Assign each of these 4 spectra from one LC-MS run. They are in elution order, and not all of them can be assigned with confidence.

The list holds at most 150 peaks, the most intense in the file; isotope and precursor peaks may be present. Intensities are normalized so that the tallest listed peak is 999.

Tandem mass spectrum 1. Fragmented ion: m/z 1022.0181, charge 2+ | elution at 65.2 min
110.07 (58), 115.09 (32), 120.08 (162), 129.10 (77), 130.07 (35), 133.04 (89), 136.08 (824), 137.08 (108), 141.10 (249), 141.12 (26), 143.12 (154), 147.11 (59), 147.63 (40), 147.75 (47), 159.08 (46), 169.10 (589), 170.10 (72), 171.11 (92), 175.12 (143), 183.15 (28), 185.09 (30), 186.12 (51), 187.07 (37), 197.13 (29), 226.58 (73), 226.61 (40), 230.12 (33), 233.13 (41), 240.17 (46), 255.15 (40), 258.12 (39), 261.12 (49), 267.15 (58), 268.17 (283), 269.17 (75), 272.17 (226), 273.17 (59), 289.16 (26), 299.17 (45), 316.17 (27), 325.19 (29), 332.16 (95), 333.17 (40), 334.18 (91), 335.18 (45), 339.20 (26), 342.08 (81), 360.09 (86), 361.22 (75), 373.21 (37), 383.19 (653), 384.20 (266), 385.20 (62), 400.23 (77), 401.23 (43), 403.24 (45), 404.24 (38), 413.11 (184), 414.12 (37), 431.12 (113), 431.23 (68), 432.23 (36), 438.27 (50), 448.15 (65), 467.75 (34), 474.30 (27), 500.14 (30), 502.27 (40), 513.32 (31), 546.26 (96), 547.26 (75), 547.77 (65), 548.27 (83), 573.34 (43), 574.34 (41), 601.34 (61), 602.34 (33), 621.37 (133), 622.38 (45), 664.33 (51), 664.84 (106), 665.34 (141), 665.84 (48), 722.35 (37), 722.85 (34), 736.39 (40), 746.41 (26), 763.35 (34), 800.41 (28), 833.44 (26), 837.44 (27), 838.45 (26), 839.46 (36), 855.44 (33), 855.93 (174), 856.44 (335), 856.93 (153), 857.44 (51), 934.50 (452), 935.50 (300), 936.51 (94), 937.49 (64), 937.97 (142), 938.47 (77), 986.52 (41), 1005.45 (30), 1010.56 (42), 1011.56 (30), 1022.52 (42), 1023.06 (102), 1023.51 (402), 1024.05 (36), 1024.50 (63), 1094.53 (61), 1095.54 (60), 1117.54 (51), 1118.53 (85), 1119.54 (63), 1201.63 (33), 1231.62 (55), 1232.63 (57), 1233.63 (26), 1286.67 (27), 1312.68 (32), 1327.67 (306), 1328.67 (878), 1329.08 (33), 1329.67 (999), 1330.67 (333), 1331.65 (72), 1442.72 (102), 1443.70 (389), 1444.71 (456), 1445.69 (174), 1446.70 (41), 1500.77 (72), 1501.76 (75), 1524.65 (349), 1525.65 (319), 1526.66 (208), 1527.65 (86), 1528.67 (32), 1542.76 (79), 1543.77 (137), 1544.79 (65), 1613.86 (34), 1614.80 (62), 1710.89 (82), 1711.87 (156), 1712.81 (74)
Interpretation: GIYPAVDPLD(-18.01)STSTMLQPR (less likely) or GIYPAVDPLDST(-18.01)STMLQPR (less likely) or GIYPAVDPLDSTST(-18.01)MLQPR (less likely) or GIYPAVDPLDSTS(-18.01)TMLQPR (less likely)
Peak assignments, taking the likeliest candidate:
175.12: y1
272.17: y2
400.23: y3
513.32: y4
1117.54: y10
1327.67: y12
664.33: y12^2
1442.72: y13
855.44: y16^2
171.11: b2
334.18: b3
431.23: b4
502.27: b5
601.34: b6
255.15: y2-NH3
316.17: b3-H2O
143.12: a2
403.24: a4
573.34: a6
136.08: imm(Y)
137.08: imm(Y) M+1
273.17: y2 M+1
335.18: b3 M+1
401.23: y3 M+1
432.23: b4 M+1
602.34: b6 M+1

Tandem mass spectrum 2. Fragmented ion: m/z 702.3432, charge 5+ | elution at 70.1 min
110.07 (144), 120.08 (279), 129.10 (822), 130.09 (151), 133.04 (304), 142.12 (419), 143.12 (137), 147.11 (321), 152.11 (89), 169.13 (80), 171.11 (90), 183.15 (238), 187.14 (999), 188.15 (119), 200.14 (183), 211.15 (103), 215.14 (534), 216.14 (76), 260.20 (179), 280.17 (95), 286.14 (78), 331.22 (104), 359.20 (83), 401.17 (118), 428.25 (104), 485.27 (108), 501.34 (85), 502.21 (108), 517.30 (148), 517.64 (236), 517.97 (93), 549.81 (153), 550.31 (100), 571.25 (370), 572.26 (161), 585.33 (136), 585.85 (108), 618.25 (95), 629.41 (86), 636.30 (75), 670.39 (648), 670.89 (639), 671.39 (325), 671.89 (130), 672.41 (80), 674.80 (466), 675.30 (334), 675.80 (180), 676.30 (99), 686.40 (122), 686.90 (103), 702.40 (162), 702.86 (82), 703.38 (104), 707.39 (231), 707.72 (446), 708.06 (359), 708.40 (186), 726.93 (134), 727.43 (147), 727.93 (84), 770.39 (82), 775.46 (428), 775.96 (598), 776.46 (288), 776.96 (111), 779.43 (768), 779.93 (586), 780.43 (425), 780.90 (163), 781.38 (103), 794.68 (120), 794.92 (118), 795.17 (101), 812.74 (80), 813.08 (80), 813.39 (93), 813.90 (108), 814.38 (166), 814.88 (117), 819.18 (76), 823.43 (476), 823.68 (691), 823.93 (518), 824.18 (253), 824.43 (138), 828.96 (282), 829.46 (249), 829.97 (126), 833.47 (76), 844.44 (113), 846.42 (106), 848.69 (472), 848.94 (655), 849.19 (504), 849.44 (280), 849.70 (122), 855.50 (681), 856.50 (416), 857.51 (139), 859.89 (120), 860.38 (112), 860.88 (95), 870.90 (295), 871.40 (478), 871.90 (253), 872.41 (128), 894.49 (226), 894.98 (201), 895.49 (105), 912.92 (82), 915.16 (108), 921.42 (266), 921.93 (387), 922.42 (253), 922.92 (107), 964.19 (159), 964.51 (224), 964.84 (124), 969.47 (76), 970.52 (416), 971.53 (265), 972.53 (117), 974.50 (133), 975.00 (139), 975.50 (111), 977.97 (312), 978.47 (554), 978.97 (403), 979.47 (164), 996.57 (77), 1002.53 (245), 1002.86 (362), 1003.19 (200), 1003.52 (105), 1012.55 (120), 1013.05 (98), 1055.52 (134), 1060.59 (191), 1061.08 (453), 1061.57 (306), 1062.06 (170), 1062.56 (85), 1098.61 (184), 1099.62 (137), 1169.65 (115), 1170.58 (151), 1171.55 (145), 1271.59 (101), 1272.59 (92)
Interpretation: KM(+15.99)DNC(+57.02)KPC(+57.02)GGAIPLC(+57.02)MVGEFNLPLDIIDRR as its M+2 isotope (highly likely)
Calculated mass: 3504.6808 Da
Order taken from the database: K1-A11, P13-L14, G18-E19, F20-D25, I27-D28
Peak assignments:
331.22: y2
280.17: y4^2
672.41: y5
686.40: y11^2
779.43: y13^2
828.96: y14^2
894.49: y15^2
974.50: y16^2
618.25: b11^2
674.80: b12^2
859.89: b15^2
120.08: imm(F)
133.04: imm(C(cam))
675.30: b12^2 M+1
675.80: b12^2 M+2
676.30: b12^2 M+3
686.90: y11^2 M+1
779.93: y13^2 M+1
780.43: y13^2 M+2
829.46: y14^2 M+1
829.97: y14^2 M+2
860.38: b15^2 M+1
860.88: b15^2 M+2
975.00: y16^2 M+1
975.50: y16^2 M+2

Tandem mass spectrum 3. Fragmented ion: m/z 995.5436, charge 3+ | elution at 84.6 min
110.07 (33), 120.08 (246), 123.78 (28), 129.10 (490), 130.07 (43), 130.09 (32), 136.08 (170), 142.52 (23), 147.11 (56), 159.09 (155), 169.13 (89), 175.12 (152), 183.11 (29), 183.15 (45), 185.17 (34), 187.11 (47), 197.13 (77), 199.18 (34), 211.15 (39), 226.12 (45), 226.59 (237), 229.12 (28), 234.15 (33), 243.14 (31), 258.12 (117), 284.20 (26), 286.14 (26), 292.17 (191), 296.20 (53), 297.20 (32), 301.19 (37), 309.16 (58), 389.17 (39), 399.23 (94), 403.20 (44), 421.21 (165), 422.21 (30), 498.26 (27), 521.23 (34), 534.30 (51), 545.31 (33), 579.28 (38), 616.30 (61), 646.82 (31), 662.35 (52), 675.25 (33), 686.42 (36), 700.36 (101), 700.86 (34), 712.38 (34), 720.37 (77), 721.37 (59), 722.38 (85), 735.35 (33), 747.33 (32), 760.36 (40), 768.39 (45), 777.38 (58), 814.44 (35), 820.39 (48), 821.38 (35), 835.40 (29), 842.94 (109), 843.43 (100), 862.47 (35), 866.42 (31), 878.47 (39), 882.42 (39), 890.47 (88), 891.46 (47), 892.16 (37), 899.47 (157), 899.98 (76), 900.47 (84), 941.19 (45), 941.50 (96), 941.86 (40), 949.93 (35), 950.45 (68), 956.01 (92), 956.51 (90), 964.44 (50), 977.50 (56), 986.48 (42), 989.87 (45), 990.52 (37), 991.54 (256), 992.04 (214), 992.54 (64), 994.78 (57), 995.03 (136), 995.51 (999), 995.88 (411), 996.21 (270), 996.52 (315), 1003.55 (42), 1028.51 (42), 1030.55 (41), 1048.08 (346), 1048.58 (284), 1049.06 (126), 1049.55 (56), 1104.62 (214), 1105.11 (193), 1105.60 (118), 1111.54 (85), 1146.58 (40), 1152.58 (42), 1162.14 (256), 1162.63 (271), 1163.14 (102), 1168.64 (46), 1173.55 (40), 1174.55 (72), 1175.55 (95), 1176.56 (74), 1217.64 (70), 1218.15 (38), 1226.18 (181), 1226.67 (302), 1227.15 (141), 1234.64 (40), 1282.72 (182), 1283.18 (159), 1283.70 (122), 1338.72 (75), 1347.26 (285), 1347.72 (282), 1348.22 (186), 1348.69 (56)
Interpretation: YKELQDIIAILGLDELSEED(-18.01)RLTVAR (about even) or YKELQDIIAILGLDELSEEDRLT(-18.01)VAR (less likely) or YKELQDIIAILGLDELSEE(-18.01)DRLTVAR (less likely) or YKELQDIIAILGLDE(-18.01)LSEEDRLTVAR (less likely)
Peak assignments, taking the likeliest candidate:
175.12: y1
941.50: y8
700.36: y12^2
842.94: y15^2
899.47: y16^2
956.01: y17^2
991.54: y18^2
1048.08: y19^2
1104.62: y20^2
1162.14: y21^2
1226.18: y22^2
1282.72: y23^2
941.19: y25^3
292.17: b2
421.21: b3
534.30: b4
662.35: b5
777.38: b6
890.47: b7
1003.55: b8
1217.64: y22-NH3^2
1338.72: y24-NH3^2
403.20: b3-H2O
760.36: b6-NH3
862.47: a7
989.87: parent-NH3^3
286.14: internal-GLD
399.23: internal-LGLD
136.08: imm(Y)
422.21: b3 M+1
843.43: y15^2 M+1
891.46: b7 M+1
899.98: y16^2 M+1
956.51: y17^2 M+1
992.04: y18^2 M+1
992.54: y18^2 M+2
1048.58: y19^2 M+1
1218.15: y22-NH3^2 M+1

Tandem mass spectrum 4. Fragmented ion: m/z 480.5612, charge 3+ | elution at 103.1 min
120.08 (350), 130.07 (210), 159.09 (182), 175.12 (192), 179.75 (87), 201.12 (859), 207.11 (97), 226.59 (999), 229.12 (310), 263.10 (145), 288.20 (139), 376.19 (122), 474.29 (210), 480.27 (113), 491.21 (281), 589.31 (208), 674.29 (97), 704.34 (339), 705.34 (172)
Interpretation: DLFDIMDDWLR as its M+1 isotope (almost certain)
Calculated mass: 1437.6599 Da
Order taken from the database: D1-L2, I5-M6
Peak assignments:
175.12: y1
288.20: y2
474.29: y3
589.31: y4
704.34: y5
229.12: b2
376.19: b3
491.21: b4
201.12: a2
263.10: internal-FD
120.08: imm(F)
159.09: imm(W)
705.34: y5 M+1

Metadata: This one is from Arabidopsis thaliana. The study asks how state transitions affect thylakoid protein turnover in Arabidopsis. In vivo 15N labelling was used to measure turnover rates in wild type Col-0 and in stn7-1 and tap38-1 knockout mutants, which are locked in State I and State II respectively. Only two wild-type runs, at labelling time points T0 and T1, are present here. Proteolysis: trypsin. Spectra from Orbitrap Exploris 240, fragmentation method HCD.